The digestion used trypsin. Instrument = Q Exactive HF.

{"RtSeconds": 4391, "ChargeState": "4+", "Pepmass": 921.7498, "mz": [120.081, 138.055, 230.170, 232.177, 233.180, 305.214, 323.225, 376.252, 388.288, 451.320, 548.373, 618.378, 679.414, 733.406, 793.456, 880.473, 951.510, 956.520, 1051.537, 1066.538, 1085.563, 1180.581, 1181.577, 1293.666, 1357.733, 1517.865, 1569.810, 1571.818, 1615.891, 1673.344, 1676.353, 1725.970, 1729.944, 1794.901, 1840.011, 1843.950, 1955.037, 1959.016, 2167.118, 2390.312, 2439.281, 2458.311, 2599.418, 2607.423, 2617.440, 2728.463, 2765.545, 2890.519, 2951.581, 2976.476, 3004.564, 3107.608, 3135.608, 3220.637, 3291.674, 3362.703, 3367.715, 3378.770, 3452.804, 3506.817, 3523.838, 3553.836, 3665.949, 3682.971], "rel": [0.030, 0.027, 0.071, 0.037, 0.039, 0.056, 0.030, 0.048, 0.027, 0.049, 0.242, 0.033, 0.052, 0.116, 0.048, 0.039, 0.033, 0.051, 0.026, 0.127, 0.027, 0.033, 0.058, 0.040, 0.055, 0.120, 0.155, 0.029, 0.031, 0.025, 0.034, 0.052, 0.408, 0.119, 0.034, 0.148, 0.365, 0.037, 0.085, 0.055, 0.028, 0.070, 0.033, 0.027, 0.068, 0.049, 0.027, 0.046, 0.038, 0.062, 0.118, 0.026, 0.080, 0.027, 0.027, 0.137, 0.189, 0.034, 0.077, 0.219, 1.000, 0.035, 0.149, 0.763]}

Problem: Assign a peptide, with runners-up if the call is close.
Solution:
- (tmtpro)-ALEDFADNIK(tmtpro)NDPDK(tmtpro)EYNMPK(tmtpro) (prob. 0.99)

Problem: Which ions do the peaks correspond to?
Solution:
1729.944: y9
1955.037: b12
548.373: y2
1066.538: b7
1517.865: y7
733.406: b4
2167.118: b14
305.214: tag ion
679.414: y3
1725.970: b10
956.520: y5
451.320: y1
2728.463: b16
793.456: y4
376.252: b1
1293.666: b9
880.473: b5
2951.581: y17
1959.016: y11
1840.011: b11
618.378: b3
1180.581: b8
951.510: b6
2599.418: b15
120.081: imm F
1085.563: y6
1051.537: internal PDK(tmtpro)EYN

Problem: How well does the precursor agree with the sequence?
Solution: m/z (calc) = 921.7487; error = +1.1 ppm.

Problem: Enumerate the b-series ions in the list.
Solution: b1, b3, b4, b5, b6, b7, b8, b9, b10, b11, b12, b14, b15 and b16.